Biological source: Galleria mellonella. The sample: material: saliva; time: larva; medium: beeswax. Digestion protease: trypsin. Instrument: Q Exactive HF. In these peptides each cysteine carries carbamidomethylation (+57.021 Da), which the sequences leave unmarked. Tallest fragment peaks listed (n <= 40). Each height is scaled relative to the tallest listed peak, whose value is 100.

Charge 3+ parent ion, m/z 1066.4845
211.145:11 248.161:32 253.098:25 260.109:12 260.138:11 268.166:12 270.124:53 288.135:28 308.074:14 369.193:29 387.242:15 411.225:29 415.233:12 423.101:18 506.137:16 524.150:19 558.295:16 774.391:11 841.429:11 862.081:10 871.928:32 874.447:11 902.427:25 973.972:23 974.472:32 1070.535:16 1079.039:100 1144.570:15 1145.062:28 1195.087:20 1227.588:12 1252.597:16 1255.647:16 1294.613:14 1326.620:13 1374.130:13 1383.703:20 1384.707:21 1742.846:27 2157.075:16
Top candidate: WTVCM[Oxidation]DTMPLGFPFDRPIDETNFYTK
Estimated confidence: 99%
Other contenders: none
Precursor mass error: -0.9 ppm; Matched intensity: 82%; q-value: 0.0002
Ion assignments:
ion	m/z
internal PL	211.145
y2	248.161
internal VC	260.109
a2	260.138
internal PLG	268.166
b2-H2O	270.124
b2	288.135
internal CM[Oxidation]	308.074
b3-H2O	369.193
y3	411.225
internal PLGF	415.233
internal CM[Oxidation]D	423.101
internal CM[Oxidation]DT	524.150
y4	558.295
y14++	871.928
y7	902.427
y16++	973.972
y16++ isotope	974.472
y18-NH3++	1070.535
y18++	1079.039
y19++	1144.570
y19++ isotope	1145.062
y20++	1195.087
y10	1227.588
y21++	1252.597
y11	1383.703
y11 isotope	1384.707
y14	1742.846
y18	2157.075